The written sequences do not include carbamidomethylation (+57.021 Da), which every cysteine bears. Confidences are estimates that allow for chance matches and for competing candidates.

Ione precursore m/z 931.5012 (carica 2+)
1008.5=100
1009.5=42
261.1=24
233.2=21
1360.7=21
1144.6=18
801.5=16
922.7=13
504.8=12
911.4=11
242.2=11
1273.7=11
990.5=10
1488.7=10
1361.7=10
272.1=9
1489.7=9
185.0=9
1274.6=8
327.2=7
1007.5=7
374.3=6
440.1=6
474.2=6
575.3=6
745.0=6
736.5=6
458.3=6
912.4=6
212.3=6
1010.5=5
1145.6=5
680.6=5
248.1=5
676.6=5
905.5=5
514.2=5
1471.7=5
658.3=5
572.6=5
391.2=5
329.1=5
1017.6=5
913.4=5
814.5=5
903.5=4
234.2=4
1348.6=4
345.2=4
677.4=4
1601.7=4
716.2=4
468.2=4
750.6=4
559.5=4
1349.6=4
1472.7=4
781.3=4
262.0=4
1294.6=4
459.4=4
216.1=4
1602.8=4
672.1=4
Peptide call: FIIQSEK[+8.0142]PPHYLESR[+10.0083] (prob. 0.99)
Modifications: a heavy SILAC label on K7 and a heavy SILAC label on R15 | Calculated mass: 1860.9853 Da | Bonds covered: 11 of 14 | Measured neutral mass: 1860.988 Da | Stretches of unproven order: F1-I2, H10-Y11, L12-E13
Annotated peaks: 1008.5 y8+; 1009.5 y8+ iso1; 261.1 b2+; 233.2 a2+; 1360.7 y11+; 1144.6 y9+; 801.5 y13++; 922.7 precursor-H2O++; 504.8 y8++; 911.4 y7+; 1273.7 y10+; 990.5 y8-H2O+; 1488.7 y12+; 1361.7 y11+ iso1; 272.1 y2+; 1489.7 y12+ iso1; 185.0 y1+; 1274.6 y10+ iso1; 374.3 b3+; 474.2 a4+; 745.0 y12++; 912.4 y7+ iso1; 1145.6 y9+ iso1; 514.2 y4+; 1471.7 y12-NH3+; 814.5 y6+; 1348.6 b11+; 1601.7 y13+; 1349.6 b11+ iso1; 1472.7 y12-NH3+ iso1; 1602.8 y13+ iso1

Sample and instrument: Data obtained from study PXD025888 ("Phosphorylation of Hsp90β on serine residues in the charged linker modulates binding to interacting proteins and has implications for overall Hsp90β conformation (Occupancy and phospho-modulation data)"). Sample species: Homo sapiens. The measurements were made on Orbitrap Fusion. Expect fragment mass errors of up to 0.5 m/z.